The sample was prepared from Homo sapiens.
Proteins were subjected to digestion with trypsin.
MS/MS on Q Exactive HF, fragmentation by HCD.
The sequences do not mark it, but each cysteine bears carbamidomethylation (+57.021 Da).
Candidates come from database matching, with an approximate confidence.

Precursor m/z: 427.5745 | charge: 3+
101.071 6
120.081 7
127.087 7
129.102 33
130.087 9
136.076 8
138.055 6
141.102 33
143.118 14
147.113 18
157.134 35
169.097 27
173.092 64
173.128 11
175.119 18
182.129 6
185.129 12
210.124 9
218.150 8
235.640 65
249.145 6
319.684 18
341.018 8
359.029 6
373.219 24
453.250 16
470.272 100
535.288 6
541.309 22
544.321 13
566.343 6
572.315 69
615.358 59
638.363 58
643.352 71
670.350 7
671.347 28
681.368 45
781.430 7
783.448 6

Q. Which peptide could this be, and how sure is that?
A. RGTLSGAPAPPTR - near certain, 99%

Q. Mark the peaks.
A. internal AP-CO (141.102); internal AP (169.097); y1 (175.119); y4^2 (235.640); b5-H2O^2 (249.145); y6^2 (319.684); y3 (373.219); y4-NH3 (453.250); y4 (470.272); y5 (541.309); a6 (544.321); b6 (572.315); a7 (615.358); y6 (638.363); b7 (643.352)

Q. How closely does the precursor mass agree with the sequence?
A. We calculate m/z 427.5738, so the error is +1.5 ppm.